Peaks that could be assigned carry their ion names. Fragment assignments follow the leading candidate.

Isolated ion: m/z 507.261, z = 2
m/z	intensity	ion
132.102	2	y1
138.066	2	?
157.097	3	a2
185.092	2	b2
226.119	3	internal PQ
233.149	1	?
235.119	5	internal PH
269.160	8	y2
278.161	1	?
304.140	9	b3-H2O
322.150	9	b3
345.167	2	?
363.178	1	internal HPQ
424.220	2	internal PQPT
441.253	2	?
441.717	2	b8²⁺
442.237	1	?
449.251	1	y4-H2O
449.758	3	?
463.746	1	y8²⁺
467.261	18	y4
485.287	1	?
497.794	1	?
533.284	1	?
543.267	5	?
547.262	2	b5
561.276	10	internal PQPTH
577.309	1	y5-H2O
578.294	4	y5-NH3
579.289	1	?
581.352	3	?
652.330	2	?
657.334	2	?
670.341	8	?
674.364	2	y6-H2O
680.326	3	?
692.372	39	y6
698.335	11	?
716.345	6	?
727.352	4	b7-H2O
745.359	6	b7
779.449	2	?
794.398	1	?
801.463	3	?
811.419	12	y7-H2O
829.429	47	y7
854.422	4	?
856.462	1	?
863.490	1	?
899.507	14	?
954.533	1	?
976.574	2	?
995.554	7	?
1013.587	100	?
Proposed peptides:
#1 SPHPQPTHL - 0.99
Modifications: none
Calculated mass: 1012.5090 Da
Matched intensity: 50%
Bond coverage: 6 of 8
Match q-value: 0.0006
Measured neutral mass: 1012.507 Da
Order taken from the database: P4-Q5, P6-T7

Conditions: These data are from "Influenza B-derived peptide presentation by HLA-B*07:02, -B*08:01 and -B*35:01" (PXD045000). The material is from Homo sapiens. Recorded for this sample: strain: C1R.B*07:02; material: B-lymphoblastoid cells; genotype: transfected with HLA-B*07:02; treatment: uninfected; extract: HLA class I peptides immunopurified with W6/32 antibody; fraction: pool 8. No protease step here; the peptides were measured undigested. The data come from Q Exactive.